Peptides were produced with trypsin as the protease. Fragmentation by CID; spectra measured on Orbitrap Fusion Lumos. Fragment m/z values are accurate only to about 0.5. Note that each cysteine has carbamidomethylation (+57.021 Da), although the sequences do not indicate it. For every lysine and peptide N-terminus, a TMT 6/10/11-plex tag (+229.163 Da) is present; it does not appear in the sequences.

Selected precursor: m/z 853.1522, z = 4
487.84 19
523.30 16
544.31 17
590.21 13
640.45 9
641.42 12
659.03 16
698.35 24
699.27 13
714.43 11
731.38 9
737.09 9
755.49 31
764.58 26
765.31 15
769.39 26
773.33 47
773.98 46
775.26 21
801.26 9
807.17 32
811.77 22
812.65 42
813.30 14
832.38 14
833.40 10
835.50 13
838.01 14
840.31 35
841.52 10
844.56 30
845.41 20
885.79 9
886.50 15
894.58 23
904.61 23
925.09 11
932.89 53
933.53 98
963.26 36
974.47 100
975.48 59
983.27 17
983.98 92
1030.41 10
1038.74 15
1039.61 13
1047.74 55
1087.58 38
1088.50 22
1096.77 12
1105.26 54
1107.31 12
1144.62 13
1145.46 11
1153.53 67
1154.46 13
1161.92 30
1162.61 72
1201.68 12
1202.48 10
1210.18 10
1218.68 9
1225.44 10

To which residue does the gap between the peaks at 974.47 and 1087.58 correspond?
The interval measures 113.11 and matches leucine or isoleucine (L/I), residue mass 113.08.

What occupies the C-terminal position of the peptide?
That is arginine (R).

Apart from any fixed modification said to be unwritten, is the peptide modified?
No reportable modification.

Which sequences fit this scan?
FYTGFEINDQTGNALTENEMTTIHYDR
Certainty: 0.99

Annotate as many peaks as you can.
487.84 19 none
523.30 16 none
544.31 17 none
590.21 13 y4
640.45 9 y10++
641.42 12 b3
659.03 16 none
698.35 24 b4
699.27 13 b4 isotope
714.43 11 none
731.38 9 none
737.09 9 none
755.49 31 y12++
764.58 26 none
765.31 15 none
769.39 26 none
773.33 47 none
773.98 46 none
775.26 21 y20+++
801.26 9 none
807.17 32 none
811.77 22 y13++
812.65 42 none
813.30 14 none
832.38 14 none
833.40 10 none
835.50 13 none
838.01 14 none
840.31 35 none
841.52 10 none
844.56 30 none
845.41 20 none
885.79 9 none
886.50 15 none
894.58 23 b14++
904.61 23 y15++
925.09 11 none
932.89 53 y16++
933.53 98 none
963.26 36 none
974.47 100 b6
975.48 59 b6 isotope
983.27 17 none
983.98 92 none
1030.41 10 none
1038.74 15 none
1039.61 13 none
1047.74 55 y18++
1087.58 38 b7
1088.50 22 b7 isotope
1096.77 12 none
1105.26 54 y19++
1107.31 12 none
1144.62 13 none
1145.46 11 none
1153.53 67 none
1154.46 13 none
1161.92 30 y20++
1162.61 72 none
1201.68 12 b8
1202.48 10 b8 isotope
1210.18 10 none
1218.68 9 y21++
1225.44 10 none

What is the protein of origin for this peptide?
RNA helicase aquarius (AQR, O60306), residues 307 to 333.

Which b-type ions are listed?
b3, b4, b6, b7, b8 and b14.

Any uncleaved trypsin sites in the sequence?
There are none.

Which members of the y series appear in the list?
y4, y10, y12, y13, y15, y16, y18, y19, y20 and y21.